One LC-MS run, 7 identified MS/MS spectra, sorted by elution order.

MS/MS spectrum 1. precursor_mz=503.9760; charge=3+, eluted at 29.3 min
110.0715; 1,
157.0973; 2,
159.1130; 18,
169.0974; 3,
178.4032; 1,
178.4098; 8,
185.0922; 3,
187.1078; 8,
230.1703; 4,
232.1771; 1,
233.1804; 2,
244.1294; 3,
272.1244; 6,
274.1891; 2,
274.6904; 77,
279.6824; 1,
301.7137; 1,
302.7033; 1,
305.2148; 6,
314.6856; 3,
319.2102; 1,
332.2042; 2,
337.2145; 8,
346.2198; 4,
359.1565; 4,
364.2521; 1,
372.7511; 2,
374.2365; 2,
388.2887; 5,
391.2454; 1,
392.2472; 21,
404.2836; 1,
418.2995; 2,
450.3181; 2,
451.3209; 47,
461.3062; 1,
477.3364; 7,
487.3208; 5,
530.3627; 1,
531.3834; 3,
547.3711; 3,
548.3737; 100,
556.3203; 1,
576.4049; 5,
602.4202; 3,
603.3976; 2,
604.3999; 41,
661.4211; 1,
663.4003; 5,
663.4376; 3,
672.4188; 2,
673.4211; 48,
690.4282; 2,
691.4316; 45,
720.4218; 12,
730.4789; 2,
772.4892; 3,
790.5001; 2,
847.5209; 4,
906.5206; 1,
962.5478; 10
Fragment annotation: 451.3209 is y1 +K(tmtpro), 548.3737 is y2 +P, 274.6904 is y2++, 663.4003 is y3 +D, 332.2042 is y3++, 720.4218 is y4 +G, 906.5206 is y6 +SV, 392.2472 is b1 +(tmtpro)-S, 604.3999 is b3 +IV, 691.4316 is b4 +S, 790.5001 is b5 +V, 847.5209 is b6 +G, 962.5478 is b7 +D, 530.3627 is y2-H2O, 487.3208 is b2-H2O, 673.4211 is b4-H2O, 772.4892 is b5-H2O, 364.2521 is a1, 477.3364 is a2, 576.4049 is a3, 663.4376 is a4, 157.0973 is int VG, 159.1130 is int VS-CO, 169.0974 is int VS-H2O, 187.1078 is int VS, 244.1294 is int SVG, 272.1244 is int VGD, 359.1565 is int SVGD, 305.2148 is intact tag
Candidate peptides:
* (tmtpro)-SIVSVGDPK(tmtpro) (very strong)
Modifications: a TMTpro tag on the N-terminus and a TMTpro tag on K9
Share of listed intensity explained: 86%

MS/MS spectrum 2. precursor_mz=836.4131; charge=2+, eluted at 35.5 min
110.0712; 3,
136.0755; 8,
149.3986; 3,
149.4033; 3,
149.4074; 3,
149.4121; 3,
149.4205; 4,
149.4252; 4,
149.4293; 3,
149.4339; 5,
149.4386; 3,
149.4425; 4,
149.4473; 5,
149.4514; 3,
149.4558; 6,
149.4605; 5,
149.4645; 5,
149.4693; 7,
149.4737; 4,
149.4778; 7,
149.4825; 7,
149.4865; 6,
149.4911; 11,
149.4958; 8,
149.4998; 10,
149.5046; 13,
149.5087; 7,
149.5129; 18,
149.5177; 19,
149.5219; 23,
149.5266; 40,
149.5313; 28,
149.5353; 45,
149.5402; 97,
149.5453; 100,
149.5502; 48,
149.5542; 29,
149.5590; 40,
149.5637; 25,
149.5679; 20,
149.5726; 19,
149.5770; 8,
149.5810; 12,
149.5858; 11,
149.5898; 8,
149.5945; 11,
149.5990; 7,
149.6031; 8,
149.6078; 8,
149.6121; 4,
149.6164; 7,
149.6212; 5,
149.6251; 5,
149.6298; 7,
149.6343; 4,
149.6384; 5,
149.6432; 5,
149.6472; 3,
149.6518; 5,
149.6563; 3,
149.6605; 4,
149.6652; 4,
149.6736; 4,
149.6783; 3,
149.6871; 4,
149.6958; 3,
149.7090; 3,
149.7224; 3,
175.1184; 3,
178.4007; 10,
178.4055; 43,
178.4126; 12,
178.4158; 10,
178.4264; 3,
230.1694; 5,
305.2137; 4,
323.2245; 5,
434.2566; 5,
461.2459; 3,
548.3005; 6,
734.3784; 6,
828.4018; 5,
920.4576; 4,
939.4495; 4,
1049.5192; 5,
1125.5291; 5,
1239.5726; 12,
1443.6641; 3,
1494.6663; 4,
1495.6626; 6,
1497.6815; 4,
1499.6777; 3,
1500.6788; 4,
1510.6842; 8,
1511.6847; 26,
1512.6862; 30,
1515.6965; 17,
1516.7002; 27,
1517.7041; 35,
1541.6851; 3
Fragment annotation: 175.1184 is y1 +R, 461.2459 is y4 +TQG, 434.2566 is b1 +(tmtpro)-E, 548.3005 is b2 +N, 734.3784 is b3 +W, 920.4576 is b4 +W, 136.0755 is immonium Y, 305.2137 is intact tag
Candidate peptides:
* (tmtpro)-ENWWQYTQGR (strong)
Modifications: a TMTpro tag on the N-terminus
Share of listed intensity explained: 3%
Source protein: [Pyruvate dehydrogenase [acetyl-transferring]]-phosphatase 1, mitochondrial (PDP1, Q9P0J1)

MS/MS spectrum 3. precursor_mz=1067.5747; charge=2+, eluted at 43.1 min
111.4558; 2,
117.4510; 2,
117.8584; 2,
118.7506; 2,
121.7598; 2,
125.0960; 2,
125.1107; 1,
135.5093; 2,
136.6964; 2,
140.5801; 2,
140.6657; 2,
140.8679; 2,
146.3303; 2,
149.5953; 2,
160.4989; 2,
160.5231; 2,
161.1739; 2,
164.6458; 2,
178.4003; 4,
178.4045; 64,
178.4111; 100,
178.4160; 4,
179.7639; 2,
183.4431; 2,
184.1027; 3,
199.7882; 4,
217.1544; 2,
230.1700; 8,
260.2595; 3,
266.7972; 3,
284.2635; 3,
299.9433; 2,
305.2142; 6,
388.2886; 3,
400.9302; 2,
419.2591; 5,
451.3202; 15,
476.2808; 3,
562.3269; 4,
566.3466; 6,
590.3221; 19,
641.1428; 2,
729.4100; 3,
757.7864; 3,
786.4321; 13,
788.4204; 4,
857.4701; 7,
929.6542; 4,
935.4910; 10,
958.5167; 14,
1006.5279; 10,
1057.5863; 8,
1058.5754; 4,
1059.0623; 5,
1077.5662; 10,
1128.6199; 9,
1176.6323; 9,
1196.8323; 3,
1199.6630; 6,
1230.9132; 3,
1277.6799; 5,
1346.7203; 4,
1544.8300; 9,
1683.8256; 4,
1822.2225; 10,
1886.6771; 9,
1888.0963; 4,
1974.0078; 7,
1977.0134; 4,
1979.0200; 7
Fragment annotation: 451.3202 is y1 +K(tmtpro), 566.3466 is y2 +D, 729.4100 is y3 +Y, 786.4321 is y4 +G, 857.4701 is y5 +A, 958.5167 is y6 +T, 1057.5863 is y7 +V, 1128.6199 is y8 +A, 1199.6630 is y9 +A, 1346.7203 is y10 +F, 1544.8300 is y12 +PT, 419.2591 is b1 +(tmtpro)-N, 476.2808 is b2 +G, 590.3221 is b3 +N, 788.4204 is b5 +PT, 935.4910 is b6 +F, 1006.5279 is b7 +A, 1077.5662 is b8 +A, 1176.6323 is b9 +V, 1277.6799 is b10 +T, 1683.8256 is b14, 562.3269 is a3, 1058.5754 is p-H2O++, 1059.0623 is p-NH3++, 305.2142 is intact tag
Candidate peptides:
* (tmtpro)-NGNPTFAAVTAGYDK(tmtpro) (very strong)
Modifications: a TMTpro tag on the N-terminus and a TMTpro tag on K15
Share of listed intensity explained: 39%
Source protein: Transmembrane protein 131 (TMEM131, Q92545)

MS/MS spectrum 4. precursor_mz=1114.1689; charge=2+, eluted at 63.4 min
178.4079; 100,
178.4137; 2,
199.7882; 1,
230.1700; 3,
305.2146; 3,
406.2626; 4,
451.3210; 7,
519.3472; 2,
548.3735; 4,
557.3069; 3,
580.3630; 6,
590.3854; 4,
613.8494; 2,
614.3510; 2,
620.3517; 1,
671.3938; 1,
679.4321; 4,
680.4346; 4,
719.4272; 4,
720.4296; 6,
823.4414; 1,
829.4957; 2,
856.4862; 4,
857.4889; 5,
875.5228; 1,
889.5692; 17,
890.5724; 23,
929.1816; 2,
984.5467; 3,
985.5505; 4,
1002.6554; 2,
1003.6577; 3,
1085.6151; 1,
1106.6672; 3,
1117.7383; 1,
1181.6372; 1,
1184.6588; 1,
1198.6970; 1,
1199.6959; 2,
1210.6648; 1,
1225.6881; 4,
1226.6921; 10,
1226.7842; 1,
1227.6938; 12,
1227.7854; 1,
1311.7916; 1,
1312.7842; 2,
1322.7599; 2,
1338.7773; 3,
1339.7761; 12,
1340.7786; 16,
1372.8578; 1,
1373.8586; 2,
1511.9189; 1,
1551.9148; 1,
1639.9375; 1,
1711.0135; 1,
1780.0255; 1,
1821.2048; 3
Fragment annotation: 451.3210 is y1 +K(tmtpro), 580.3630 is y2 +E, 679.4321 is y3 +V, 889.5692 is y5 +PL, 1002.6554 is y6 +I, 406.2626 is b1 +(tmtpro)-T, 519.3472 is b2 +L, 590.3854 is b3 +A, 719.4272 is b4 +E, 856.4862 is b5 +H, 984.5467 is b6 +Q, 1225.6881 is b8 +QL, 1338.7773 is b9 +I, 305.2146 is intact tag, 985.5505 is b6 13C
Candidate peptides:
* (tmtpro)-TLAEHQQLIPLVEK(tmtpro) (very strong)
Modifications: a TMTpro tag on the N-terminus and a TMTpro tag on K14
Share of listed intensity explained: 22%
Source protein: Ubiquitin carboxyl-terminal hydrolase isozyme L5 (UCHL5, Q9Y5K5)

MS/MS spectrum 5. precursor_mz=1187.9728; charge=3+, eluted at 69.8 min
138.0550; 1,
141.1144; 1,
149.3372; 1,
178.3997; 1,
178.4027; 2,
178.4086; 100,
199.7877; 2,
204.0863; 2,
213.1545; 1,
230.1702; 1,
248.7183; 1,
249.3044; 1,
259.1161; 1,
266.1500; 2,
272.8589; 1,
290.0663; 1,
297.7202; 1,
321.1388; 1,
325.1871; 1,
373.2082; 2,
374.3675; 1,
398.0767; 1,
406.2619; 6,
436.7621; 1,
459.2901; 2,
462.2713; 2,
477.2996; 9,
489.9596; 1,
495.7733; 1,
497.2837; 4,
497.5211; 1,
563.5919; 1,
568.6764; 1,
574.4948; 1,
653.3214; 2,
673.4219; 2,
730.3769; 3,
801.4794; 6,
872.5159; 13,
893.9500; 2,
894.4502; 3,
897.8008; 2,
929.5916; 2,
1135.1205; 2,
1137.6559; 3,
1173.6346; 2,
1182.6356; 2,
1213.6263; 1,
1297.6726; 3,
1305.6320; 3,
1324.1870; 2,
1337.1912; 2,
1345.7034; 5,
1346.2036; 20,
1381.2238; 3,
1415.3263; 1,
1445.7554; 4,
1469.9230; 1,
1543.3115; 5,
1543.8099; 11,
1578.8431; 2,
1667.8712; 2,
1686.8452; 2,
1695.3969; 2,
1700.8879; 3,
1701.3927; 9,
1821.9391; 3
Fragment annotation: 497.2837 is y5, 730.3769 is y14++, 893.9500 is y17++ +TPE, 1345.7034 is y26++, 1381.2238 is y27++ +A, 1543.3115 is y30++ +PVQ, 1578.8431 is y31++ +A, 406.2619 is b1 +(tmtpro)-T, 477.2996 is b2 +A, 673.4219 is b4 +PV, 801.4794 is b5 +Q, 872.5159 is b6 +A, 1137.6559 is b9 +PPA, 1337.1912 is y26-NH3++, 459.2901 is b2-H2O, 266.1500 is int APP, 325.1871 is int PVQ, 462.2713 is int PPAPV, 894.4502 is y17++ 13C, 1543.8099 is y30++ 13C
Candidate peptides:
* (tmtpro)-TAPVQAPPAPVIVTETPEPAMTSGVYRPPGAR (strong)
Modifications: a TMTpro tag on the N-terminus
Share of listed intensity explained: 30%
Source protein: Protein CDV3 homolog (CDV3, Q9UKY7)

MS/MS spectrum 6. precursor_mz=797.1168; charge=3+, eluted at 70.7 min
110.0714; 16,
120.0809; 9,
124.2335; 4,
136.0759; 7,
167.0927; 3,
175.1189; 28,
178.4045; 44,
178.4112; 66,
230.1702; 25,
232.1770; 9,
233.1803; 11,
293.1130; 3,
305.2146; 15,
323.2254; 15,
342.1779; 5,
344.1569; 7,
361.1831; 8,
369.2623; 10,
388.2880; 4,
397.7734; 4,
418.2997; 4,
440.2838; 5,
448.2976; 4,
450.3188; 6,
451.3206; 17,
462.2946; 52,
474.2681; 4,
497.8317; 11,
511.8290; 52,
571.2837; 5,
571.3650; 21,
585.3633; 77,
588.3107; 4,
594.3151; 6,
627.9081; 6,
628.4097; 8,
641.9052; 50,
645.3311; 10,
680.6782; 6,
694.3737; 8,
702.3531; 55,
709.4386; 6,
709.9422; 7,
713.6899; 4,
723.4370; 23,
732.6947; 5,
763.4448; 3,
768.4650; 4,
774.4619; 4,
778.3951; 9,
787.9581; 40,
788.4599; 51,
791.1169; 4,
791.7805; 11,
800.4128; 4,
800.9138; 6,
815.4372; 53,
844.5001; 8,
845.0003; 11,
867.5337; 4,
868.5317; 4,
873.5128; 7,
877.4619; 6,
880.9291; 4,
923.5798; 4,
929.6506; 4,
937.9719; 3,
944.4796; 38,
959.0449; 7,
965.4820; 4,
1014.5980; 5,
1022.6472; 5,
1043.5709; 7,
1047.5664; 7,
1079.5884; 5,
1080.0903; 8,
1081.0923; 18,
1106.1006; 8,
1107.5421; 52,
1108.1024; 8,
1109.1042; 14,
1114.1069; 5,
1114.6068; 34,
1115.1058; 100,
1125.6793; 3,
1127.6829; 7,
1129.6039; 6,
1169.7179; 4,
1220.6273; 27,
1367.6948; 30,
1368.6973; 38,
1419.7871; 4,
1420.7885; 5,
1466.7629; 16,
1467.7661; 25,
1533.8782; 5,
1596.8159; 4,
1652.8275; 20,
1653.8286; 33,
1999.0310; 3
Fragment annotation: 175.1189 is y1 +R, 361.1831 is y3 +GE, 474.2681 is y4 +I, 588.3107 is y5 +N, 645.3311 is y6 +G, 702.3531 is y7 +G, 815.4372 is y8 +I, 944.4796 is y9 +E, 1107.5421 is y10 +Y, 1220.6273 is y11 +L, 1367.6948 is y12 +F, 1466.7629 is y13 +V, 1652.8275 is y15 +GE, 369.2623 is b1++ +(tmtpro)-K(tmtpro), 397.7734 is b2++ +G, 923.5798 is b3 +E, 462.2946 is b3++, 1022.6472 is b4 +V, 511.8290 is b4++, 1169.7179 is b5 +F, 585.3633 is b5++, 641.9052 is b6++ +L, 723.4370 is b7++ +Y, 787.9581 is b8++ +E, 844.5001 is b9++ +I, 344.1569 is y3-NH3, 571.2837 is y5-NH3, 791.1169 is p-H2O+++, 293.1130 is int YE, 342.1779 is int IGGN, 120.0809 is immonium F, 136.0759 is immonium Y, 305.2146 is intact tag, 788.4599 is b8++ 13C, 845.0003 is b9++ 13C, 1368.6973 is y12 13C, 1467.7661 is y13 13C, 1653.8286 is y15 13C
Candidate peptides:
* (tmtpro)-K(tmtpro)GEVFLYEIGGNIGER (very strong)
Modifications: a TMTpro tag on the N-terminus and a TMTpro tag on K1
Share of listed intensity explained: 57%
Source protein: Rho GTPase-activating protein 18 (ARHGAP18, Q8N392)

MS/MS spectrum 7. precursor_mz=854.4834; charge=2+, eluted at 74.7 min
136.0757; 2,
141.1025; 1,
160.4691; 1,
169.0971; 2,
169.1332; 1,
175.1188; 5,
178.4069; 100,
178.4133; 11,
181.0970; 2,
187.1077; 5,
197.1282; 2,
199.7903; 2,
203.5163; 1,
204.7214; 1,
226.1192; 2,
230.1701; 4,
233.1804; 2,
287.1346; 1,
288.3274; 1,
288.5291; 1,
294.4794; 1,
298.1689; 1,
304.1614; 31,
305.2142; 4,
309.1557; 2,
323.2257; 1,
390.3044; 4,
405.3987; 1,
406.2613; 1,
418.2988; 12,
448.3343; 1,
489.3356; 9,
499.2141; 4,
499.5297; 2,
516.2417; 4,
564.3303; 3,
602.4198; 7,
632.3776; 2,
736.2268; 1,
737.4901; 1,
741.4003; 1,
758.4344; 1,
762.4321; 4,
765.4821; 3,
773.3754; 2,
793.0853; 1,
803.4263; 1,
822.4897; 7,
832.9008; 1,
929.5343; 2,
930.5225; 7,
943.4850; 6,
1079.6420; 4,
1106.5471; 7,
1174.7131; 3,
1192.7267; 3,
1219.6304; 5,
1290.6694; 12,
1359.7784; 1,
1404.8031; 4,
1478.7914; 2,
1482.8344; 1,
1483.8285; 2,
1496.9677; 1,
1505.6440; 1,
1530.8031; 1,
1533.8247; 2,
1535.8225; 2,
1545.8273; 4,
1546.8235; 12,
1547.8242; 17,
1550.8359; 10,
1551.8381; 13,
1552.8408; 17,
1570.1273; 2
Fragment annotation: 175.1188 is y1 +R, 304.1614 is y2 +E, 516.2417 is y4 +PD, 773.3754 is y7 +GSI, 943.4850 is y9 +GL, 1106.5471 is y10 +Y, 1219.6304 is y11 +L, 1290.6694 is y12 +A, 418.2988 is b1 +(tmtpro)-I, 489.3356 is b2 +A, 602.4198 is b3 +L, 765.4821 is b4 +Y, 1079.6420 is b8, 1192.7267 is b9 +I, 1404.8031 is b11 +PD, 287.1346 is y2-NH3, 499.2141 is y4-NH3, 1174.7131 is b9-H2O, 390.3044 is a1, 737.4901 is a4, 136.0757 is immonium Y, 305.2142 is intact tag
Candidate peptides:
* (tmtpro)-IALYGLGSIPDER (very strong)
Modifications: a TMTpro tag on the N-terminus
Share of listed intensity explained: 33%
Source protein: Double-strand break repair protein MRE11 (MRE11, P49959)

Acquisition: Sample: Homo sapiens. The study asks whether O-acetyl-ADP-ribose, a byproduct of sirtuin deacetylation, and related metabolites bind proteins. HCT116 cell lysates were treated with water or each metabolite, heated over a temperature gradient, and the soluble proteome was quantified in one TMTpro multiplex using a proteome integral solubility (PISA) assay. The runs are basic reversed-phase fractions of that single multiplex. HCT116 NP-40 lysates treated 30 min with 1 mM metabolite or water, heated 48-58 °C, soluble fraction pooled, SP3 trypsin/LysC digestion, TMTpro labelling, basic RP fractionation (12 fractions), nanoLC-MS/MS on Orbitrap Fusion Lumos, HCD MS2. Sample conditions: strain: HCT116; material: cell lysate; extract: soluble fraction after 48-58 °C heat gradient; multiplexed treatments: water control, O-acetyl-ADP-ribose, ADP-ribose, nicotinamide, NAD, AMP (1 mM each). Digestion enzyme: trypsin. The instrument in this experiment was Orbitrap Fusion Lumos; ions were fragmented by HCD.